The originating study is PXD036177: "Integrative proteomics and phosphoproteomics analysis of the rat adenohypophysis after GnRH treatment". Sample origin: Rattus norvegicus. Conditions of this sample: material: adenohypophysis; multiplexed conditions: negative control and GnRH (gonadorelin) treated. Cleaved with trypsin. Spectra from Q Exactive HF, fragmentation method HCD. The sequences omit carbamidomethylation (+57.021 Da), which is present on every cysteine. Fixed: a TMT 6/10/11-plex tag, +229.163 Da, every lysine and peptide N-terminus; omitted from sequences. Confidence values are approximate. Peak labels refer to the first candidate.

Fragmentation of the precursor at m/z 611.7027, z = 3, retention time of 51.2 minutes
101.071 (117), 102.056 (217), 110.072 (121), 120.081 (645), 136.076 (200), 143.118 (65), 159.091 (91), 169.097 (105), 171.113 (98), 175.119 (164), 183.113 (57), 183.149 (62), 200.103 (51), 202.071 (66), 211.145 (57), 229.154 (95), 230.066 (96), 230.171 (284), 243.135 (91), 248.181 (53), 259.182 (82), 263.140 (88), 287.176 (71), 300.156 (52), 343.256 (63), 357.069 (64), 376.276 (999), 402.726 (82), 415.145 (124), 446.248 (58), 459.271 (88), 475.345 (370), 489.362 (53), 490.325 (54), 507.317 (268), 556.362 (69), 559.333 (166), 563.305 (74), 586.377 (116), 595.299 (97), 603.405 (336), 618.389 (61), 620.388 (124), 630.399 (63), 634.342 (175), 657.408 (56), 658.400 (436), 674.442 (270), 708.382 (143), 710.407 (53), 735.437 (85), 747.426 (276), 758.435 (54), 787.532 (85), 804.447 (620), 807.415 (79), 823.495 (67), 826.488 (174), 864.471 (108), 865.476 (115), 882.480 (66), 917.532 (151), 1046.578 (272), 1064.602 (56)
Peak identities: {"376.28": "y1", "475.35": "y2", "603.41": "y3", "674.44": "y4", "787.53": "y5", "563.31": "b3", "634.34": "b4", "747.43": "b5", "804.45": "b6", "917.53": "b7", "1046.58": "b8", "586.38": "y3-17", "143.12": "int(LG-28)", "171.11": "int(LG)", "200.10": "int(AQ)", "243.14": "int(LE)", "300.16": "int(DAL)", "101.07": "Q immonium", "102.06": "E immonium", "120.08": "F immonium", "230.17": "cleaved tag"}
Putative peptide: FADALGLELAQVK [99%]
Modified residues: only the fixed ones
Formula: C79[13C]8H143N17[15N]2O23
Precursor mass error: +2.7 ppm
Matched intensity: 55%
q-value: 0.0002
Protein match: Protein phosphatase 1 regulatory subunit (Ppp1r3d, D3ZZ26)
Location: 85-97
Stretches of unproven order: F1-D3